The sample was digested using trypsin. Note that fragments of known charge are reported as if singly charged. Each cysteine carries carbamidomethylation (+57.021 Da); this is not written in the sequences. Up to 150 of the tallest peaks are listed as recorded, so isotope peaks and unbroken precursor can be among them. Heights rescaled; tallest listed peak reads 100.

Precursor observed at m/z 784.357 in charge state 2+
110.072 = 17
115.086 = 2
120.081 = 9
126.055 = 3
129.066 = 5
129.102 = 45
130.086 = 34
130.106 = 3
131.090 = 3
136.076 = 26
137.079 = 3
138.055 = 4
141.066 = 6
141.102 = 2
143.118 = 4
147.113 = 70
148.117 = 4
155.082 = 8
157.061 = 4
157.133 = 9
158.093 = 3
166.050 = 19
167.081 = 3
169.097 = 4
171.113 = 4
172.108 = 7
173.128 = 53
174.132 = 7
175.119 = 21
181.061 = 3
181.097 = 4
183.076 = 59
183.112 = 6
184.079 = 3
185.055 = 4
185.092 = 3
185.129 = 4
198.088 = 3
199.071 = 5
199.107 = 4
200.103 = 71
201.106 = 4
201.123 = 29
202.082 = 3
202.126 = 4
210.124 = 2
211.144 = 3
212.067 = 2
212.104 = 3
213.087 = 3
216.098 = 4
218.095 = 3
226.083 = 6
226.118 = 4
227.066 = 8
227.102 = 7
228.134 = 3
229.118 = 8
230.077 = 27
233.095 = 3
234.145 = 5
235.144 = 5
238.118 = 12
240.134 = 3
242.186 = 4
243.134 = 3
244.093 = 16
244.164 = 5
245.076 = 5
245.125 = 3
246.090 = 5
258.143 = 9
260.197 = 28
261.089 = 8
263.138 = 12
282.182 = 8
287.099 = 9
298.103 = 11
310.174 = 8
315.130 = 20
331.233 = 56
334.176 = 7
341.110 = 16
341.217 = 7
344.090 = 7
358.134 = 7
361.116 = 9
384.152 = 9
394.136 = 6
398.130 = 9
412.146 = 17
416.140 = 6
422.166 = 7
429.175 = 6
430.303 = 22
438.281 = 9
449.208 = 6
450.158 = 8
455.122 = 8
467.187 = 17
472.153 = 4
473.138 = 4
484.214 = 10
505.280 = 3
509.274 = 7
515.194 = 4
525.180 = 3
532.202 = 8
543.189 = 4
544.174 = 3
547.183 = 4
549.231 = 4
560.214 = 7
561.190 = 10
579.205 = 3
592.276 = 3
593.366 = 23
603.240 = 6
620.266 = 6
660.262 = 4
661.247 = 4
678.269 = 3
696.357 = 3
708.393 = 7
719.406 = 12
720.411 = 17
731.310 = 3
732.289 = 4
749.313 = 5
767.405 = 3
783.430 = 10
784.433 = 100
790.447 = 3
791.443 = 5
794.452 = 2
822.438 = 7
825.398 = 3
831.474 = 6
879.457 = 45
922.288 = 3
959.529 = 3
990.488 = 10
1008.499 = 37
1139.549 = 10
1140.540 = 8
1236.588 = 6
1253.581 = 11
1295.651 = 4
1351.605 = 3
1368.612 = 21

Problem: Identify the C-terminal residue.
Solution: Residue: lysine (K).

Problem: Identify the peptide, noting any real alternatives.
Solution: AQDNMEGNDYVAIK (0.99)

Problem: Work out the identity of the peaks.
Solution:
mz,ion
200.103,b2
147.113,y1
183.076,b2-NH3
331.233,y3
879.457,y8
129.102,y1-H2O
1008.499,y9
130.086,y1-NH3
260.197,y2
230.077,internal DN
136.076,Y immonium
593.366,y5
430.303,y4
1368.612,y12
315.130,b3
412.146,b4-NH3
244.093,internal QD
263.138,internal YV
298.103,b3-NH3
1253.581,y11
990.488,y9-H2O
1139.549,y10
287.099,internal GND
157.133,internal AI-CO
361.116,internal DNM
261.089,internal ME
708.393,y6
560.214,b5
358.134,internal QDN
822.438,y7
172.108,a2
334.176,internal YVA
429.175,b4
416.140,internal EGND
235.144,internal YV-CO
246.090,internal NM
148.117,y1 13C
201.106,b2 13C
171.113,internal VA
242.186,y2-H2O
185.129,internal AI
543.189,b5-NH3
143.118,internal VA-CO
216.098,internal QD-CO
202.082,internal DN-CO
184.079,b2-NH3 13C
130.106,y1-H2O 13C
131.090,y1-NH3 13C
233.095,internal ME-CO
218.095,internal NM-CO
137.079,Y immonium 13C

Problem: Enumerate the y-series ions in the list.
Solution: y1, y2, y3, y4, y5, y6, y7, y8, y9, y10, y11 and y12.

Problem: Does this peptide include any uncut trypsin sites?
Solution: Missed cleavages: none.

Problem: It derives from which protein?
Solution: non-specific serine/threonine protein kinase (LOC118266392, A0A9R0D003, Spodoptera frugiperda), residues 269 to 282; number of other genes with the same peptide: 1.